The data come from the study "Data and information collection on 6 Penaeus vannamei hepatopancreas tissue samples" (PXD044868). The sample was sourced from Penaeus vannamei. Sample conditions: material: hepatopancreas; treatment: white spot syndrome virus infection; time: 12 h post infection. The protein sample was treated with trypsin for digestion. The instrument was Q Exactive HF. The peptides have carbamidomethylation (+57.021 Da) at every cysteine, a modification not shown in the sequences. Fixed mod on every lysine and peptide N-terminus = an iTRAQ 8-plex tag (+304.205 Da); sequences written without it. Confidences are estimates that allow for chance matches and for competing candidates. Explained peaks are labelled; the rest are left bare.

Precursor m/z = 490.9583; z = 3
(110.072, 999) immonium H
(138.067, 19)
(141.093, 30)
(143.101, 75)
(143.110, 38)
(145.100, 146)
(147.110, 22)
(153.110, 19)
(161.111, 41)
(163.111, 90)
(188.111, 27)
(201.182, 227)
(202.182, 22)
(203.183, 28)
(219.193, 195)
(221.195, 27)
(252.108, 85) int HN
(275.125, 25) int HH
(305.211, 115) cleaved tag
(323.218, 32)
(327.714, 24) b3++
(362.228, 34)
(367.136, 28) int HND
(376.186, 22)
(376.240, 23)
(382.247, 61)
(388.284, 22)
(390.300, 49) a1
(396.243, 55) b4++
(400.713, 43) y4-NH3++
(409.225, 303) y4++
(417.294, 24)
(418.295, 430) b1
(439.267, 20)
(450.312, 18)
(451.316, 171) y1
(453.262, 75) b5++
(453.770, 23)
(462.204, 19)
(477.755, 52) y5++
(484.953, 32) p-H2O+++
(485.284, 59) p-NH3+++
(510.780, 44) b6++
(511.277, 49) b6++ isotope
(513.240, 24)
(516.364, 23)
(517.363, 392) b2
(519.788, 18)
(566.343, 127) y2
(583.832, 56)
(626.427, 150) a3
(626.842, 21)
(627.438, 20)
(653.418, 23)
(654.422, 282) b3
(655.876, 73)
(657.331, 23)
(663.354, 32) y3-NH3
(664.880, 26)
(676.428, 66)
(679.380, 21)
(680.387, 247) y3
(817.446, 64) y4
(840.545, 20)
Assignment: LVHHNDK
Conf.: very high
Modified residues: only the fixed ones; Monoisotopic mass: 1469.8564 Da; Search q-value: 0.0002; Neutral mass: 1469.853 Da; Order taken from the database: none